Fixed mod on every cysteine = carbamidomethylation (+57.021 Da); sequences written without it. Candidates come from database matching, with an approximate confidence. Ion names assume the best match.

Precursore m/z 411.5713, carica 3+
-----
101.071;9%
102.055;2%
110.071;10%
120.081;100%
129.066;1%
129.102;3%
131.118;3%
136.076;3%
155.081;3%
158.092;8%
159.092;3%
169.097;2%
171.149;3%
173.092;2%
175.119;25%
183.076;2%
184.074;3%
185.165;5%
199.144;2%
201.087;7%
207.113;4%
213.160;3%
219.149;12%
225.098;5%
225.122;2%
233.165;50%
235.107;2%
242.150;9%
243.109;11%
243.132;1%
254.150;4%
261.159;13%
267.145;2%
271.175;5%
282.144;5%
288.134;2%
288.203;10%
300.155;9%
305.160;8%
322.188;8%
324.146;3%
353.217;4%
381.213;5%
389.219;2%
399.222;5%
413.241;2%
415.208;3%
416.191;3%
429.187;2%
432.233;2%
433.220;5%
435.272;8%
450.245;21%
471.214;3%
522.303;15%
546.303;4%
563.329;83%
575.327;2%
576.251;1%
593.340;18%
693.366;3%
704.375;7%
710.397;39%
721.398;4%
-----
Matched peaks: 175.12 (y1 +R), 288.20 (y2 +L), 435.27 (y3 +F), 522.30 (y4 +S), 593.34 (y5 +A), 721.40 (y6 +Q), 201.09 (b2 +EA), 300.16 (b3 +V), 399.22 (b4 +V), 158.09 (y1-NH3), 271.18 (y2-NH3), 575.33 (y5-H2O), 704.38 (y6-NH3), 183.08 (b2-H2O), 282.14 (b3-H2O), 381.21 (b4-H2O), 102.06 (a1), 173.09 (a2), 101.07 (imm Q), 120.08 (imm F)
Assignment: EAVVLQASFLR [99%]
Modifications: none; Calculated monoisotopic mass: 1231.6925 Da; Precursor mass error: -0.3 ppm; Explained intensity: 41%; Backbone bonds with an ion: 9 of 10; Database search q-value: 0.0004; Organism: Neurospora crassa; Precursor neutral mass: 1231.692 Da; Order not fixed by the main ion series: E1-A2

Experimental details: The material is from Neurospora crassa. Conditions of this sample: strain: FGSC 2489; genotype: wild type; medium: Vogel's salts, pre-grown on 2% sucrose; treatment: glucomannodextrins; dose: 2 mM; time: 2 minute. The peptides come from proteins digested with trypsin. Acquired on Q Exactive.